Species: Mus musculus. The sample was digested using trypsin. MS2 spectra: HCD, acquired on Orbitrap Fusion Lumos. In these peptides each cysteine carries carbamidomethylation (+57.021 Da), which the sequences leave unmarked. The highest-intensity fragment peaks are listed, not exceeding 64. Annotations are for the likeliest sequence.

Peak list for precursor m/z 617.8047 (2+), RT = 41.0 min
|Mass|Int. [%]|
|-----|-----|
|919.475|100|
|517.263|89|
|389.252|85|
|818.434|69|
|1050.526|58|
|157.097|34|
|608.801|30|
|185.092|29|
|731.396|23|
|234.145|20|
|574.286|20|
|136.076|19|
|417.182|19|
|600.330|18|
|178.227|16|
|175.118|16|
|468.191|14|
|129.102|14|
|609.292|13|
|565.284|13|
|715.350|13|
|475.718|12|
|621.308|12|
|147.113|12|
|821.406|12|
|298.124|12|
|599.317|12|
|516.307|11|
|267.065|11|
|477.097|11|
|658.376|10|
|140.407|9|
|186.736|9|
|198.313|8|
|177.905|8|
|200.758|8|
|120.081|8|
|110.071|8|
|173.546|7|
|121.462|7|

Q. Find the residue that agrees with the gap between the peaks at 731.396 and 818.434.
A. The gap comes to 87.038. The residue that fits is serine (S), residue mass 87.032.

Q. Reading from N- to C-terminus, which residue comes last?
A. K (lysine).

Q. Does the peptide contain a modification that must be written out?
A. No modifications to list.

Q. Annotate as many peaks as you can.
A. 147.11 [y1 +K], 234.15 [y2 +S], 517.26 [y5 +PGE], 731.40 [y7 +LT], 818.43 [y8 +S], 919.48 [y9 +T], 1050.53 [y10 +M], 574.29 [y11++ +P], 185.09 [b2 +SP], 417.18 [b4 +MT], 129.10 [y1-H2O], 565.28 [y11-H2O++], 298.12 [b3-H2O], 157.10 [a2], 608.80 [p-H2O++], 609.29 [p-NH3++]

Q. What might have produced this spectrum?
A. SPMTSLTPGESK
Confidence in the match: very strong

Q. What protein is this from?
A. Synaptotagmin-11 (Syt11, Q9R0N3), residues 133 to 144.